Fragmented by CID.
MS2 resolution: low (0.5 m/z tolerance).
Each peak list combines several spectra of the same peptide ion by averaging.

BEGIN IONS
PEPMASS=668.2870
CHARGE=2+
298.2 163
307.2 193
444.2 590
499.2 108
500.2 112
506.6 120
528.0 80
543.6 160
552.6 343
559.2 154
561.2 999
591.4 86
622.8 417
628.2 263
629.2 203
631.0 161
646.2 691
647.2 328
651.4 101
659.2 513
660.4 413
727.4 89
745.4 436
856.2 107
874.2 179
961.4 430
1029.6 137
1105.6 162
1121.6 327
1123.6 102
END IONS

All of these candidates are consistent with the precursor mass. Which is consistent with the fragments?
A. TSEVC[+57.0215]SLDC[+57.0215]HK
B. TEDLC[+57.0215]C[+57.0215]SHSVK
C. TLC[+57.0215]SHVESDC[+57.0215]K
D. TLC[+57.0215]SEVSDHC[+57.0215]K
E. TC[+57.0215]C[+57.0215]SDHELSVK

TLC[+57.0215]SEVSDHC[+57.0215]K, labeled D. Matched b and y ions: 2 for A, 1 for B, 6 for C, 11 for D and 0 for E.

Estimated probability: 0.99
Peak assignments: [(561.2, "y9(2+)"), (646.2, "y5"), (444.2, "y3"), (659.2, "p-H2O(2+)"), (745.4, "y6"), (961.4, "y8"), (647.2, "y5 13C"), (1121.6, "y9"), (628.2, "y5-H2O"), (307.2, "y2"), (874.2, "y7 or b8-H2O"), (559.2, "y4"), (1029.6, "b9"), (727.4, "y6-H2O"), (591.4, "b5")]